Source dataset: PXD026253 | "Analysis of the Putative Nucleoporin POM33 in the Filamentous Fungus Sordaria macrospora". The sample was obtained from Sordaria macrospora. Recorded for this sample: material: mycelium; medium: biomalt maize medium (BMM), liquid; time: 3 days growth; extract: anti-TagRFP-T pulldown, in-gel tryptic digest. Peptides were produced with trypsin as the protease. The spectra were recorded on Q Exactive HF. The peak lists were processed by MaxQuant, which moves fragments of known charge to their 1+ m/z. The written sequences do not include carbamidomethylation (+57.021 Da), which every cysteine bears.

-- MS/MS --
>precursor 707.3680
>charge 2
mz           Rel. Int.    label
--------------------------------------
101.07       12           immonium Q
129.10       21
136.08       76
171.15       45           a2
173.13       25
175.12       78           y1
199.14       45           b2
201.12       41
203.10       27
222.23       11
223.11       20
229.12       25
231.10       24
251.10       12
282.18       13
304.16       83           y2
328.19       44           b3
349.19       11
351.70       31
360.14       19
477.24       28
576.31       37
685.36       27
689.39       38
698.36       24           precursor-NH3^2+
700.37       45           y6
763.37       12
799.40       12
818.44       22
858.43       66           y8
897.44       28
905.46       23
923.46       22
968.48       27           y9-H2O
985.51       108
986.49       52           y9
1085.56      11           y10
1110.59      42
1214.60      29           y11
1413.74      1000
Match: VVEVQGTPEGIER at M+1
Probability correct: 90%
Modified residues: none
Elemental formula: C60H101N17O22
Share of listed intensity explained: 24%
Backbone bonds with an ion: 7 of 12
Source protein: K Homology domain-containing protein (SMACR_00067, A0A8S8ZHL5)
Position in protein: 183-195
Taxon: Sordaria macrospora
Observed mass: 1412.721 Da (M+1 peak)
Order not shown by the fragments: G6-T7, P8-I11